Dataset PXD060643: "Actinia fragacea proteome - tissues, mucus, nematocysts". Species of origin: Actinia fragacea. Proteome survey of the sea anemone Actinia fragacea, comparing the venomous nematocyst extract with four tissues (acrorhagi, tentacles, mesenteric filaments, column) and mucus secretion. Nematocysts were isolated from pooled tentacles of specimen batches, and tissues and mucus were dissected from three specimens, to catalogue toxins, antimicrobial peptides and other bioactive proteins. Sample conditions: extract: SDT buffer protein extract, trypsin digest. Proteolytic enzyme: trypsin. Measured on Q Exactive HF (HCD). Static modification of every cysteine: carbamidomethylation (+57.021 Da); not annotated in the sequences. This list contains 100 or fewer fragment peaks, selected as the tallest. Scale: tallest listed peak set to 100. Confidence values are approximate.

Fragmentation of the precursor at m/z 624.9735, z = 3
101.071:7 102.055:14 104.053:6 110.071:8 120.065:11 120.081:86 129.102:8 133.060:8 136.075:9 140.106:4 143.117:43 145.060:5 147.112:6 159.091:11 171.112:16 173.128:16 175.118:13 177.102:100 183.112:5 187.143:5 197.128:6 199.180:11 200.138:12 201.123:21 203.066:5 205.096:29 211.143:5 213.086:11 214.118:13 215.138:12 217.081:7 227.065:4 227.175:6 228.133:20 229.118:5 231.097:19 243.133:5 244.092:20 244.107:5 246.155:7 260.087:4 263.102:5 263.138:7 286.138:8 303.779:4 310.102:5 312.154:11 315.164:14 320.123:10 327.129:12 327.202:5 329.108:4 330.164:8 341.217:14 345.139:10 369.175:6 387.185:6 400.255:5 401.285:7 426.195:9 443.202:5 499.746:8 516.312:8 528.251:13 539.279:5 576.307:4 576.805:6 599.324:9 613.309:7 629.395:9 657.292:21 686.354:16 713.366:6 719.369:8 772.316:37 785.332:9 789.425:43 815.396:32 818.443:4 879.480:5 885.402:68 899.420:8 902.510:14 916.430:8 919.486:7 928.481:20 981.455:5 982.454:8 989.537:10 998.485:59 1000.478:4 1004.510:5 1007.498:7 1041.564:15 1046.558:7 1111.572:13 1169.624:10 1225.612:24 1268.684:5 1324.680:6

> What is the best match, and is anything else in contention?
GFDQTVNIILDESHER
Match probability: 0.99
Also possible: nothing close

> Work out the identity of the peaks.
101.071 is immonium Q; 102.055 is immonium E; 110.071 is immonium H; 120.081 is immonium F; 175.118 is y1; 177.102 is a2; 205.096 is b2; 315.164 is int(TVN); 320.123 is b3; 327.129 is int(DQT-H2O); 327.202 is int(VNI); 341.217 is int(NII); 345.139 is int(DQT); 443.202 is y7^2+; 499.746 is y8^2+; 528.251 is y4; 613.309 is y10^2+; 657.292 is y5; 713.366 is y12^2+; 772.316 is y6; 885.402 is y7; 981.455 is y8-NH3; 998.485 is y8; 1111.572 is y9; 1225.612 is y10; 1324.680 is y11

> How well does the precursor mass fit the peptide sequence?
Calculation gives m/z 624.9744, hence an error of -1.4 ppm.

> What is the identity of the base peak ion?
The peak at m/z 177.102 is assigned to a2, which represents the first 2 residues (GF), charge 1+, minus CO.

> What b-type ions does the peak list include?
b2 and b3.